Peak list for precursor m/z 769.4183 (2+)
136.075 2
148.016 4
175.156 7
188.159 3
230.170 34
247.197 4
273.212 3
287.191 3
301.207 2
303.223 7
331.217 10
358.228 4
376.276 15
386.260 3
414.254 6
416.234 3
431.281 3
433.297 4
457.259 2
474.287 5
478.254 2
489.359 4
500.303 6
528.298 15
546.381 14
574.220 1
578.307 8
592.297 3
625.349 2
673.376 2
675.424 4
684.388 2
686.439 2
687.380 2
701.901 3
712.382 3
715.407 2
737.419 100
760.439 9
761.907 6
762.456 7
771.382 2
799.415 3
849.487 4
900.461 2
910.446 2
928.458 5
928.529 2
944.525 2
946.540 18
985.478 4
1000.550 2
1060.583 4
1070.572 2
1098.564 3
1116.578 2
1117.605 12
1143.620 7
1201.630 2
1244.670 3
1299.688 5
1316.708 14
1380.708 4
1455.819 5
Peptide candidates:
1. (+229.16)-TM(+15.99)NPSSEGLK(+229.16)	very high, 99%
Modified residues: a TMT 6/10/11-plex tag on the N-terminus, oxidation on M2 and a TMT 6/10/11-plex tag on K10 | Monoisotopic mass: 1536.8223 Da | Precursor error: -0.2 ppm | Intensity explained: 65% | Bonds covered: 9 of 9 | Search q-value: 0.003 | Taxon: Mus musculus
Fragment ions: 376.28 y1; 489.36 y2; 546.38 y3; 675.42 y4; 762.46 y5; 849.49 y6; 946.54 y7; 1060.58 y8; 331.22 b1; 478.25 b2; 592.30 b3; 928.53 y7-18; 1143.62 y9-64; 414.25 b2-64; 528.30 b3-64; 625.35 b4-64; 712.38 b5-64; 799.42 b6-64; 928.46 b7-64; 985.48 b8-64; 1098.56 b9-64; 303.22 a1; 737.42 precursor-64^2; 230.17 tag ion

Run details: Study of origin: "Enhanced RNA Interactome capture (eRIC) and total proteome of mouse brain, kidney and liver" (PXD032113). In terms of species, the sample is from Mus musculus. The sample: strain: C57BL/6J; genotype: wild type. The peptides result from digestion with trypsin. Measurements were performed with Orbitrap Fusion Lumos as the instrument.